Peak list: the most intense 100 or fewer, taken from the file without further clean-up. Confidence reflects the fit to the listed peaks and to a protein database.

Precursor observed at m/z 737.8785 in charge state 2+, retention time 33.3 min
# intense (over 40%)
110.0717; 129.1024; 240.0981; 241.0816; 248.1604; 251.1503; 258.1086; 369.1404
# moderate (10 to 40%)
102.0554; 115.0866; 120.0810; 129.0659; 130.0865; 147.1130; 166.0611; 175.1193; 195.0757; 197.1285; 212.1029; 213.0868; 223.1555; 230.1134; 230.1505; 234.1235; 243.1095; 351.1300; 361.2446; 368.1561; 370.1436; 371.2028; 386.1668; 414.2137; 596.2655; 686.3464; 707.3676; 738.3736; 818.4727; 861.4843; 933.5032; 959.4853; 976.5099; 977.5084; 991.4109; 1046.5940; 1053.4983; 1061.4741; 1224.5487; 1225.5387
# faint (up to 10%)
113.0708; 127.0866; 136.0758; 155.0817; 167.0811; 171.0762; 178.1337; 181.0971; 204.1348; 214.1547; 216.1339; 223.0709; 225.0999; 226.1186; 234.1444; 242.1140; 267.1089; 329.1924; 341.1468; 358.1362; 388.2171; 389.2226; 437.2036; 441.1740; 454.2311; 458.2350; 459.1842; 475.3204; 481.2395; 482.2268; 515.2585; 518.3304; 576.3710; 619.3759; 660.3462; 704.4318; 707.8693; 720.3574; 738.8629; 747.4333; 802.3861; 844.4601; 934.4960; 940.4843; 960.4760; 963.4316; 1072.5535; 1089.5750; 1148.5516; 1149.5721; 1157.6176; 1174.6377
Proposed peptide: QEQIDNQTR(cit)ITK - 0.99
PTMs: citrullination on R9
Molecular formula: C60H103N19O24
Calculated mass: 1473.7423 Da
Mass error: +0.1 ppm
Bond coverage: 10 of 11
Source protein: Spectrin alpha chain, non-erythrocytic 1 (SPTAN1, Q13813)
Organism: Homo sapiens
Fragment assignments:
102.0554 → imm. E
129.1024 → y1-H2O
130.0865 → y1-NH3
147.1130 → y1
230.1134 → a2
230.1505 → y2-H2O
240.0981 → b2-H2O
241.0816 → b2-NH3
243.1095 → NQ internal
248.1604 → y2
258.1086 → b2
358.1362 → DNQ internal
361.2446 → y3
368.1561 → b3-H2O
369.1404 → b3-NH3
370.1436 → b3-NH3 13C
386.1668 → b3
459.1842 → DNQT internal
481.2395 → b4-H2O
482.2268 → b4-NH3
518.3304 → y4
596.2655 → b5-H2O
619.3759 → y5
747.4333 → y6
844.4601 → y7-NH3
861.4843 → y7
959.4853 → y8-NH3
976.5099 → y8
977.5084 → y8 13C
1072.5535 → y9-NH3

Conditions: organism=Homo sapiens. Sample conditions: material: colon mucosa biopsy (sigmoid); clinical group: healthy control; method: nanoLC C18, Q Exactive Plus, positive DDA, label-free. Digestion protease: trypsin. Fragmentation used: HCD.